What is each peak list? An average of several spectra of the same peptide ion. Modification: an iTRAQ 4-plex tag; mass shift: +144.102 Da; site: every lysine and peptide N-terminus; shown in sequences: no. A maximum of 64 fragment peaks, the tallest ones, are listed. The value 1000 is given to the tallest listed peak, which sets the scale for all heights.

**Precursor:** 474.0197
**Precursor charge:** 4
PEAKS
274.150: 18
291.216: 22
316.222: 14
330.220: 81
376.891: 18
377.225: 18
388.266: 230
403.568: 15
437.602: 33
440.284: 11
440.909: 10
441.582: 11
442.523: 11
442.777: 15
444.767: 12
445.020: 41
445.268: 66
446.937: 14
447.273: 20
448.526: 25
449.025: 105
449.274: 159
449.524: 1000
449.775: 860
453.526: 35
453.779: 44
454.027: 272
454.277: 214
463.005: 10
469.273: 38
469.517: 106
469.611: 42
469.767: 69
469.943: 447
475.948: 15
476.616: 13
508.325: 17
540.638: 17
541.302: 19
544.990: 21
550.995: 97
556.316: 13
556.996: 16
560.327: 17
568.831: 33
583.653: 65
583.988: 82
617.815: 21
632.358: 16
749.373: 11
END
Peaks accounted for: y1 291.22, y2 388.27, y9^2 617.82, y11^3 540.64, b1 274.15, b3^2 330.22, b7^3 376.89, b9^3 446.94, y9-H3PO4^2 568.83, b7-NH3^2 556.32, parent-H3PO4^4 449.52, parent-H2O^4 469.52, parent-NH3^4 469.77, b7^3+i 377.23, b9^3+i 447.27, parent-H3PO4^4+i 449.78
Possible identities:
  EIKPSERPLS(+79.97)PK (90%)
  EIKPS(+79.97)ERPLSPK (5%)
Mods: phosphorylation on S10
Share of listed intensity explained: 56%
Bond coverage: 6 of 11
Species: Mus musculus
Order not shown by the fragments: I2-K3, P4-R7, P8-L9

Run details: The sample derives from Mus musculus. Precursors were fragmented using HCD.